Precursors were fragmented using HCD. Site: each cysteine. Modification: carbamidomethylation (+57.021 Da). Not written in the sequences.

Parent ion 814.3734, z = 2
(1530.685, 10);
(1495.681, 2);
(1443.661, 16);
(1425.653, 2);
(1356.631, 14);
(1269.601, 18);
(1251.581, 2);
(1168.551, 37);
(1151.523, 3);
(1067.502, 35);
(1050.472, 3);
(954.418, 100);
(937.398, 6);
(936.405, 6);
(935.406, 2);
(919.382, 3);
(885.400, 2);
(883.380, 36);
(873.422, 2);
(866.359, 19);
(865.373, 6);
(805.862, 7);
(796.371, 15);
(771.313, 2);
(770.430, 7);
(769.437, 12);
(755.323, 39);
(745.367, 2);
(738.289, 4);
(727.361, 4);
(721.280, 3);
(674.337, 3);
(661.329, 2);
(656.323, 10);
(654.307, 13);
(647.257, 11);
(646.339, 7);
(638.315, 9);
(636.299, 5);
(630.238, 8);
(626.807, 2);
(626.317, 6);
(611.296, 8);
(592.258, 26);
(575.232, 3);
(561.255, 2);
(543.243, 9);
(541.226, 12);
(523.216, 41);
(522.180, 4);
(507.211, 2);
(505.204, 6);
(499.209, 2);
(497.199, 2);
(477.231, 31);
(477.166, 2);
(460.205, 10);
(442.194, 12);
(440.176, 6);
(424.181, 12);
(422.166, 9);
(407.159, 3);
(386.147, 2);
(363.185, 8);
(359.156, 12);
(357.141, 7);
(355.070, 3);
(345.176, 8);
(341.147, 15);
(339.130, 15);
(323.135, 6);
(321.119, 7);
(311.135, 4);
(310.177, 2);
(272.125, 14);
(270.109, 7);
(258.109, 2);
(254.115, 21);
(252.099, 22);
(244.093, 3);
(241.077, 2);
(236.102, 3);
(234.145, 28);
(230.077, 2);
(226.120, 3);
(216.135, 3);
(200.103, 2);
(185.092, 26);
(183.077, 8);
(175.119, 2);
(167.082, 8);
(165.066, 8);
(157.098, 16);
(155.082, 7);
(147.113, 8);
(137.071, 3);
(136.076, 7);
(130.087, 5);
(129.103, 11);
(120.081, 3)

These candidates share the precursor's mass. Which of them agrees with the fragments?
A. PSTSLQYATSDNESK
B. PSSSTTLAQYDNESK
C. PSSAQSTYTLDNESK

Candidate B, PSSSTTLAQYDNESK. In terms of matched b and y ions, the counts are 9 for A, 23 for B and 11 for C.

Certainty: probable
Fragment annotation:
y1-H2O	129.103
y1-NH3	130.087
Imm-Y	136.076
y1	147.113
a2	157.098
b2-H2O	167.082
b2	185.092
AQ internal	200.103
y2-H2O	216.135
DN internal	230.077
y2	234.145
NE internal	244.093
b3-H2O	254.115
b3	272.125
b4-H2O	341.147
y3-H2O	345.176
b4	359.156
y3	363.185
QYD internal	407.159
y7++	442.194
b5	460.205
y4	477.231
YDNE internal	522.180
b6-H2O	543.243
b6	561.255
y5-NH3	575.232
y5	592.258
a7	646.339
b7-H2O	656.323
b7	674.337
b8-H2O	727.361
y6-NH3	738.289
b8	745.367
y6	755.323
p-NH3++	805.862
y7-H2O	865.373
y7-NH3	866.359
y7	883.380
y8-H2O	936.405
y8-NH3	937.398
y8	954.418
y9-NH3	1050.472
y9	1067.502
b11	1151.523
y10	1168.551
y11-H2O	1251.581
y11	1269.601
y12	1356.631
y13-H2O	1425.653
y13	1443.661
y14	1530.685